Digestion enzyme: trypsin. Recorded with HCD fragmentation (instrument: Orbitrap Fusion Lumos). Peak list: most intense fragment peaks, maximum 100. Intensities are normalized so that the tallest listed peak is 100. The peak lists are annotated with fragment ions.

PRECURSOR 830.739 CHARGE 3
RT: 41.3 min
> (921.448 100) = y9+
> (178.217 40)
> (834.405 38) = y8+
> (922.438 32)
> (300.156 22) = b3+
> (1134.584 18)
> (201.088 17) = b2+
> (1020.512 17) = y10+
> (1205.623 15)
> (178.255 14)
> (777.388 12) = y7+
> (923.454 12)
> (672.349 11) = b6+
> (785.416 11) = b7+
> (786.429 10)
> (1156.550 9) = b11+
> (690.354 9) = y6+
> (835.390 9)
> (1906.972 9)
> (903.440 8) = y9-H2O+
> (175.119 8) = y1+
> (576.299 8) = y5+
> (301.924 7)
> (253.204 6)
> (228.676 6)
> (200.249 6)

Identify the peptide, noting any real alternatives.
AEVIQMLGENAEANVSGSNTTQAR
Estimated probability: 99%
Other possibilities: none in contention

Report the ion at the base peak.
m/z 921.448 corresponds to y9+, i.e. the last 9 residues (SGSNTTQAR), charge 1+.

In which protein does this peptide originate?
ATP-dependent Clp protease ATP-binding subunit ClpA homolog (clpC, Q1XDF4, Pyropia yezoensis), residues 136 to 159 (not unique: other genes encoding it, 2).

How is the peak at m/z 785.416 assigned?
The peak at m/z 785.416 comes from b7+, that is, the first 7 residues (AEVIQML), charge 1+.

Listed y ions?
y1, y5, y6, y7, y8, y9 and y10.